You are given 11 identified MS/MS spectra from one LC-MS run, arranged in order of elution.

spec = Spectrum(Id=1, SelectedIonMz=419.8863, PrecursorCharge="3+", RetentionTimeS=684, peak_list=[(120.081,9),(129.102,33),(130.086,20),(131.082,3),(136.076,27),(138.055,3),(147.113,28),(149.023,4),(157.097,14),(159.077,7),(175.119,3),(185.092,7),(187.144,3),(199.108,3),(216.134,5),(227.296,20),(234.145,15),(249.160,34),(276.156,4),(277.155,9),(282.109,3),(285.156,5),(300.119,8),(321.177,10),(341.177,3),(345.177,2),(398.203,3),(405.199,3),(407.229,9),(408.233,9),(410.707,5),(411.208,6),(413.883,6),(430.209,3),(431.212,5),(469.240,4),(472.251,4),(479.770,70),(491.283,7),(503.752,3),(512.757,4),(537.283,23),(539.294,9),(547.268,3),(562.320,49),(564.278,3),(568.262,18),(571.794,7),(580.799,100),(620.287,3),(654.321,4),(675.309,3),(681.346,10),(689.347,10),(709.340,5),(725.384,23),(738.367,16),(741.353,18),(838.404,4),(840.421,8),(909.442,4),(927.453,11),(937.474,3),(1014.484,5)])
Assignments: y1+ = 147.113; y2+ = 234.145; y3+ = 321.177; y7+ = 689.347; y7++ = 345.177; y9++ = 479.770; y10++ = 537.283; y11++ = 580.799; b2+ = 185.092; b3+ = 300.119; b5++ = 285.156; b8+ = 838.404; b9+ = 937.474; b9++ = 469.240; b10++ = 512.757; y1-H2O+ = 129.102; y1-NH3+ = 130.086; y2-H2O+ = 216.134; y11-H2O++ = 571.794; b3-H2O+ = 282.109; b10-H2O++ = 503.752; b11-H2O++ = 547.268; a2+ = 157.097; precursor-H2O+++ = 413.883; int(SDLR) = 472.251
Candidate: PSDLRPGDVSSK (good, 90%)
Calculated mass: 1256.6361 Da
Precursor error: +0.8 ppm
Backbone bonds with an ion: 8 of 11
Probable co-eluting peptide: TGIYEEK, charge 2, m/z 420.21; its peaks: b2+ = 159.077; y2+ = 276.156; y3+ = 405.199; y4+ = 568.262; y5+ = 681.346; y6+ = 738.367

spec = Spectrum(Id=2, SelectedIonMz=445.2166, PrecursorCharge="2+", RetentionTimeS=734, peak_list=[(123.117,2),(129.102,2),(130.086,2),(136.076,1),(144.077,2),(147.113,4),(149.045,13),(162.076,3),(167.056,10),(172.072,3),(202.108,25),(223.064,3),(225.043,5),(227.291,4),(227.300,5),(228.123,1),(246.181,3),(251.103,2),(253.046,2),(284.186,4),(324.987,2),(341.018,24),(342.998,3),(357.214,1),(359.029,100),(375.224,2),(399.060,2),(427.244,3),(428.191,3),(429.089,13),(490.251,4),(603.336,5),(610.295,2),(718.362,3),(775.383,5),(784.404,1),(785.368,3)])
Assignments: y1+ = 147.113; y2+ = 246.181; y3+ = 375.224; y4+ = 490.251; y5+ = 603.336; y6+ = 718.362; y7+ = 775.383; b2+ = 172.072; y1-H2O+ = 129.102; y1-NH3+ = 130.086; y3-H2O+ = 357.214; a2+ = 144.077
Candidate: NGDLDEVK (good, 90%)
Calculated mass: 888.4189 Da
Precursor error: -0.3 ppm
Backbone bonds with an ion: 7 of 7

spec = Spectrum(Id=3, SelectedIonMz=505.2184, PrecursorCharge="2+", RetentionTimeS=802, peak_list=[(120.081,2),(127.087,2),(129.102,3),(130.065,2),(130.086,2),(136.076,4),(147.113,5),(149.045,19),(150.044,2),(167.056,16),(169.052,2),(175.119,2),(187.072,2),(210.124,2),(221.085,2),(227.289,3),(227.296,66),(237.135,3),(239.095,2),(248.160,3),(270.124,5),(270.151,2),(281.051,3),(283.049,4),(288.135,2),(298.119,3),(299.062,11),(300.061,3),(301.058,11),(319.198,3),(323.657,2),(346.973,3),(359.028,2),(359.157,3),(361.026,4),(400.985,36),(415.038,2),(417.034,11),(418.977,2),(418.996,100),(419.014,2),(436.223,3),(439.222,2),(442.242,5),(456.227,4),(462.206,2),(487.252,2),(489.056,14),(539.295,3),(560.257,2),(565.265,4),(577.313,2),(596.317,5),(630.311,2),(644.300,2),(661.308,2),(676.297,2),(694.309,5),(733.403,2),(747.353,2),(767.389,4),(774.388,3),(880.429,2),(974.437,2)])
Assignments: y1+ = 147.113; y4+ = 436.223; y5+ = 565.265; y6+ = 694.309; y1-H2O+ = 129.102; y1-NH3+ = 130.086; y6-CH4SO+ = 630.311; y6-H2O+ = 676.297; b2-H2O+ = 298.119; a2+ = 288.135
Candidate: EWEEAM[Oxidation]AK (good, 90%)
Calculated mass: 1008.4222 Da
Precursor error: -0.0 ppm
Backbone bonds with an ion: 4 of 7

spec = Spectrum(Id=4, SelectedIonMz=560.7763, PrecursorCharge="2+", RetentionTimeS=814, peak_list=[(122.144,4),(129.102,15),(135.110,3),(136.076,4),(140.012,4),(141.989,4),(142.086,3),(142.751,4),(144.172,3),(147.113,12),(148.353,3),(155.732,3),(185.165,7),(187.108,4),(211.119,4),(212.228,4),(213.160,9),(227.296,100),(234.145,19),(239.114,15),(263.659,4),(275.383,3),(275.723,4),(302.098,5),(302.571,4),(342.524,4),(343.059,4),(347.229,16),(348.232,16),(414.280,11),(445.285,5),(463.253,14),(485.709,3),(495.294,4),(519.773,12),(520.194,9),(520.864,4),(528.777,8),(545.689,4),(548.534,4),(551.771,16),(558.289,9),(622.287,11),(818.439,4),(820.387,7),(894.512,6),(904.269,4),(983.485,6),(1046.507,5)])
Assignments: y1+ = 147.113; y6+ = 622.287; y9+ = 983.485; b2+ = 239.114; y1-H2O+ = 129.102; y6-CH4SO+ = 558.289; y8-CH4SO+ = 818.439; a2+ = 211.119; precursor-CH4SO++ = 528.777; precursor-H2O++ = 551.771
Candidate: HTFLPSGSM[Oxidation]K (good, 90%)
Calculated mass: 1119.5383 Da
Precursor error: -0.2 ppm
Backbone bonds with an ion: 4 of 9

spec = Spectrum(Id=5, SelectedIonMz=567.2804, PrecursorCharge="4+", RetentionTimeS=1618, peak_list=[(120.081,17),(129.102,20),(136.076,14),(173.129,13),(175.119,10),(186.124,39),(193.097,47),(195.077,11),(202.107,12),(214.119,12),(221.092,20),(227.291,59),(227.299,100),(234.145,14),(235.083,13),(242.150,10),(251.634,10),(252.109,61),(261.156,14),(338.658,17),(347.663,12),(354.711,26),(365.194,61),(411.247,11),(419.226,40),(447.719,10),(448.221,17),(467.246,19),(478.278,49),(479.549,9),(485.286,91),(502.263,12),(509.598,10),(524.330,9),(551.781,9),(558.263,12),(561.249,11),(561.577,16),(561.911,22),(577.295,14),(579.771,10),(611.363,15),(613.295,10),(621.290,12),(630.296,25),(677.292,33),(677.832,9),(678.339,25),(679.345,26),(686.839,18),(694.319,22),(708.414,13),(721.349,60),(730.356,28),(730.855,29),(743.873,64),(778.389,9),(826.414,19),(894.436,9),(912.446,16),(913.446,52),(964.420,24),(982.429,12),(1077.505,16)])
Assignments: y2+ = 261.156; y4+ = 419.226; y6+ = 694.319; y6++ = 347.663; y8+ = 894.436; y8++ = 447.719; b2+ = 252.109; b3+ = 365.194; b4+ = 478.278; b10++ = 579.771; b11++ = 630.296; b12++ = 686.839; b13++ = 730.356; y1-H2O+ = 129.102; y5-CH4SO+ = 502.263; y6-NH3+ = 677.292; y6-H2O++ = 338.658; b2-NH3+ = 235.083; b11-H2O++ = 621.290; b12-H2O++ = 677.832; b13-H2O++ = 721.349; b14-NH3++ = 778.389; b13++ M+1 = 730.855
Candidate: NHILPPM[Oxidation]DHSTISLQM[Oxidation]GTNK (firm, 99%)
Calculated mass: 2265.0882 Da
Precursor error: +1.9 ppm
Backbone bonds with an ion: 10 of 19

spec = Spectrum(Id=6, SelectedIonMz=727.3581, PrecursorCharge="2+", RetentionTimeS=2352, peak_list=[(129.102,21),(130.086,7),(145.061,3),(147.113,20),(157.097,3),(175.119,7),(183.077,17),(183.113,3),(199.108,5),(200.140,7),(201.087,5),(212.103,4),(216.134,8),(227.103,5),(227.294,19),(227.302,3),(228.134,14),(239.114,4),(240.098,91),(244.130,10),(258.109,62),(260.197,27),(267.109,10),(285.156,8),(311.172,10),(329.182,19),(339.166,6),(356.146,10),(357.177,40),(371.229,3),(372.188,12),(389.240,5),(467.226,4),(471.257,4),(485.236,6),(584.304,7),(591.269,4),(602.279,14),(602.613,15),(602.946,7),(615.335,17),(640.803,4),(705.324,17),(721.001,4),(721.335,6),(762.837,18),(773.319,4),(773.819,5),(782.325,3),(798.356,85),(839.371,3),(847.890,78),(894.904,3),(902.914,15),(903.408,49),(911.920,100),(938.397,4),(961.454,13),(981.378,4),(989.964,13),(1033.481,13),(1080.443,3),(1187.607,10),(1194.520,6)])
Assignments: y1+ = 147.113; y2+ = 260.197; y10+ = 1187.607; b2+ = 267.109; b10+ = 1194.520; y1-H2O+ = 129.102; y1-NH3+ = 130.086; a2+ = 239.114
Candidate: HEWQVNGLDDIK (good, 90%)
Calculated mass: 1452.6997 Da
Precursor error: +1.3 ppm
Backbone bonds with an ion: 3 of 11

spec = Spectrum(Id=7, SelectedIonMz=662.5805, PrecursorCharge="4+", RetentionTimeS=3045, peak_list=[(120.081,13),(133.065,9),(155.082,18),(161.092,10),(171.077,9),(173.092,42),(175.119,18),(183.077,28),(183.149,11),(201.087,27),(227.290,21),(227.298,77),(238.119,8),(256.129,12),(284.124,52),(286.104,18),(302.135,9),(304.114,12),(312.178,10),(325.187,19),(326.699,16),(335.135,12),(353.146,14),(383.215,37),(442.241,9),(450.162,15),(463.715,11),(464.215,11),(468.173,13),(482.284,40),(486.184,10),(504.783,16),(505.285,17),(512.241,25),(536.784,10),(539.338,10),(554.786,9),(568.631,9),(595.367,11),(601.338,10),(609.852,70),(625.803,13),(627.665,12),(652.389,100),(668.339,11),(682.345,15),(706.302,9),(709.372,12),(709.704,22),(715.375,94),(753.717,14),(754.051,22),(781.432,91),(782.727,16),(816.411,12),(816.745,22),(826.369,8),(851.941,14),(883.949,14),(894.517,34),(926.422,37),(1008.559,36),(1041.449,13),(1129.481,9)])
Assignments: y1+ = 175.119; y2+ = 312.178; y3+ = 383.215; y4+ = 482.284; y5+ = 595.367; y6+ = 652.389; y6++ = 326.699; y7+ = 781.432; y8+ = 894.517; y9+ = 1008.559; y9++ = 504.783; y11++ = 609.852; y15++ = 851.941; y19+++ = 715.375; y20+++ = 753.717; y21+++ = 782.727; y22+++ = 816.411; b2+ = 201.087; b3+ = 302.135; y11-NH3++ = 601.338; b2-H2O+ = 183.077; b3-H2O+ = 284.124; b5-H2O+ = 486.184; b8-H2O+ = 826.369; b9-H2O++ = 464.215; b13-H2O++ = 706.302; a2+ = 173.092; int(TSD-H2O) = 286.104; int(TSD) = 304.114; int(PLN) = 325.187; int(PSRT) = 442.241; int(PSRTPE) = 668.339; y9++ M+1 = 505.285; y20+++ M+1 = 754.051; y22+++ M+1 = 816.745
Candidate: EATSDPSRTPEEEPLNLEGLVAHR (firm, 99%)
Calculated mass: 2646.2885 Da
Precursor error: +1.6 ppm
Backbone bonds with an ion: 15 of 23

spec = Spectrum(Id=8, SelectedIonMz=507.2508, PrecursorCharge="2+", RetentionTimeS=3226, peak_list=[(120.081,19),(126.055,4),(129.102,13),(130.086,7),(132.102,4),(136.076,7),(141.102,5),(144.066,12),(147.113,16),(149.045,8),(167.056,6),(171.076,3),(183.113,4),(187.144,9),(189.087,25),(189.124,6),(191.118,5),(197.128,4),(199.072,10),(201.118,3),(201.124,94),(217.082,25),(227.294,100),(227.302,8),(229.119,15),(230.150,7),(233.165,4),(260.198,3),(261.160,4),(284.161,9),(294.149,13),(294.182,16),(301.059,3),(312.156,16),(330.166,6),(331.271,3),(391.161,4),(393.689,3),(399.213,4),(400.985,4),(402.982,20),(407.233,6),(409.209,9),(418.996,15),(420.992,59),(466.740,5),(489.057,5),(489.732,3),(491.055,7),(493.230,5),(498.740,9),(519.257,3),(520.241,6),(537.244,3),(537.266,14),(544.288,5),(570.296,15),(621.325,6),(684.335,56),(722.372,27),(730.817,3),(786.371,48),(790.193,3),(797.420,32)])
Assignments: y1+ = 147.113; y2+ = 294.182; y3+ = 409.209; y4+ = 537.266; y5+ = 684.335; y6+ = 797.420; y6++ = 399.213; b2+ = 217.082; b3+ = 330.166; y1-H2O+ = 129.102; y1-NH3+ = 130.086; y4-H2O+ = 519.257; y4-NH3+ = 520.241; b2-H2O+ = 199.072; b3-H2O+ = 312.156; a2+ = 189.087; precursor-NH3++ = 498.740; int(FQD) = 391.161; Imm-F = 120.081
Candidate: DTLFQDFK (firm, 99%)
Calculated mass: 1012.4866 Da
Precursor error: +0.5 ppm
Backbone bonds with an ion: 6 of 7

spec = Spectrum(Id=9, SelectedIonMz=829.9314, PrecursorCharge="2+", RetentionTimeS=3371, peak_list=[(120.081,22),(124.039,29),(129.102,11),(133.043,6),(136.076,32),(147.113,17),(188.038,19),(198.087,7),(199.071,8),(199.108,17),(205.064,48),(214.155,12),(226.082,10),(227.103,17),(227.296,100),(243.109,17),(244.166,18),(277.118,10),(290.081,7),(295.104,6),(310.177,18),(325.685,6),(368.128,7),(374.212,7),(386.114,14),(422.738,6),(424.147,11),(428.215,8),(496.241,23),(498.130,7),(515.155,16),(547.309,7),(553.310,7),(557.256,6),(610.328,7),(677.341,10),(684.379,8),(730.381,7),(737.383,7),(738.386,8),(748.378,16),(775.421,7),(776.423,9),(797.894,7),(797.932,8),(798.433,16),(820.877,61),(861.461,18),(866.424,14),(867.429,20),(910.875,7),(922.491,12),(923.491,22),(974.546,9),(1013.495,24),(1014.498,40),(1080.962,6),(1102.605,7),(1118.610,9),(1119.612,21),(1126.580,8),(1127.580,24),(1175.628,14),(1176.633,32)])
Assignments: y7+ = 677.341; y8+ = 748.378; y9+ = 861.461; y10+ = 974.546; y11+ = 1102.605; b2+ = 199.108; b4+ = 428.215; b5+ = 557.256; y8-CH4SO+ = 684.379; precursor-CH4SO++ = 797.932
Candidate: TPTQEQLLAAAM[Oxidation]AAAR (good, 90%)
Calculated mass: 1657.8458 Da
Precursor error: +1.5 ppm
Backbone bonds with an ion: 7 of 15
Probable co-eluting peptide: GM[Oxidation]YDGPVFDLTTTPK, charge 2, m/z 829.39; its peaks: y1+ = 147.113; b2+ = 205.064; y2+ = 244.166; b3+ = 368.128; y5+ = 547.309; y7+ = 775.421; y8+ = 922.491; y10+ = 1118.610; y11+ = 1175.628

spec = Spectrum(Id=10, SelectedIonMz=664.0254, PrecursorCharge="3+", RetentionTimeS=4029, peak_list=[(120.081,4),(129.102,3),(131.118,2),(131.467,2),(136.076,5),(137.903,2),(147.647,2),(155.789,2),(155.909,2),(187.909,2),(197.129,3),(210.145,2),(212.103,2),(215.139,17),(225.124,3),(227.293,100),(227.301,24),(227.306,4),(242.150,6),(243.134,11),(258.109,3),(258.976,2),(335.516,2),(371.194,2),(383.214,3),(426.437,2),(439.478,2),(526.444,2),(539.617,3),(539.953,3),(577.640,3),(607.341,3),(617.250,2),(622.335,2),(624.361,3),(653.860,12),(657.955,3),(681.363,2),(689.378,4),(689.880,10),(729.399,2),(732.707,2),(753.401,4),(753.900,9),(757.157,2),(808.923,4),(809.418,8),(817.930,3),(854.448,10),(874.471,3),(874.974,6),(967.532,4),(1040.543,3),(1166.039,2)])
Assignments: y3+ = 383.214; y5+ = 624.361; y6+ = 753.401; y7+ = 854.448; y8+ = 967.532; y11++ = 653.860; y12++ = 689.378; y13++ = 753.900; y14++ = 817.930; y15++ = 874.471; b2+ = 243.134; y14-H2O++ = 808.923; y14-NH3++ = 809.418; b2-H2O+ = 225.124; a2+ = 215.139; int(LQE) = 371.194
Candidate: EILQEAPELITEQLAHR (firm, 99%)
Calculated mass: 1989.0531 Da
Precursor error: +0.6 ppm
Backbone bonds with an ion: 10 of 16

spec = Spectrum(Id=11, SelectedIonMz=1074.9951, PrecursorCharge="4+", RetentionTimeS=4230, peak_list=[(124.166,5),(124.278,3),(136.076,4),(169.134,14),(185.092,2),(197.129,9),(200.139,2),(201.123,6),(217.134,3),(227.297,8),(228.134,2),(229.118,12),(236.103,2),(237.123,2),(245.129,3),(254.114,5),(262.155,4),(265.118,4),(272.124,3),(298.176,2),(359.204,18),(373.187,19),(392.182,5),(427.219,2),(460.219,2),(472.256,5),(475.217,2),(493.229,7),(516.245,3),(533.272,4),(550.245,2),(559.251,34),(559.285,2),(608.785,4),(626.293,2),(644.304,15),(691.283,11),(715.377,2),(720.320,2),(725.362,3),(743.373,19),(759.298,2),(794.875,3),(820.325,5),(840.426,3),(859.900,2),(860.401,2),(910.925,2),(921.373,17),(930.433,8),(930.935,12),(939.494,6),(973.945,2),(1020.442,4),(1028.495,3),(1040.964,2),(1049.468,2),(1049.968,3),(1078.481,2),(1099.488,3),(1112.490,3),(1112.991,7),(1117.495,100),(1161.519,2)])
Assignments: y3+ = 359.204; y6+ = 691.283; y7+ = 820.325; y8+ = 921.373; y9+ = 1020.442; y10+ = 1117.495; y10++ = 559.251; y11++ = 608.785; y14++ = 794.875; y17++ = 930.433; y19++ = 1028.495; b2+ = 229.118; b3+ = 392.182; b4+ = 493.229; b15++ = 859.900; b18++ = 1049.468; y10-H2O+ = 1099.488; y10-H2O++ = 550.245; b4-H2O+ = 475.217; b20-H2O++ = 1112.490; a2+ = 201.123; int(PV-CO) = 169.134; int(SP) = 185.092; int(PV) = 197.129; int(QV-CO) = 200.139; int(PF-CO) = 217.134; int(QV) = 228.134; int(YT-CO) = 237.123; int(PF) = 245.129; int(PSS-H2O) = 254.114; int(YT) = 265.118; int(PSS) = 272.124; int(PVT) = 298.176; int(PFQ) = 373.187; int(PVTE) = 427.219; int(SPFQ) = 460.219; int(PFQV) = 472.256; int(PSSPF) = 516.245; int(PSSPFQ) = 644.304; Imm-Y = 136.076; b15++ M+1 = 860.401; y17++ M+1 = 930.935; b18++ M+1 = 1049.968; b20-H2O++ M+1 = 1112.991
Candidate: VEYTPYEEGLHSVDVTYDGSPVPSSPFQVPVTEGC[Carbamidomethyl]DPSR (good, 90%)
Calculated mass: 4295.9481 Da
Precursor error: +0.7 ppm
Backbone bonds with an ion: 15 of 38

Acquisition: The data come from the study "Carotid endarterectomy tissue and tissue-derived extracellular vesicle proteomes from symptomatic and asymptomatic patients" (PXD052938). Sample source (organism): Homo sapiens. Digestion of the proteins employed trypsin. The instrument was Orbitrap Exploris 480, and the fragmentation method was HCD.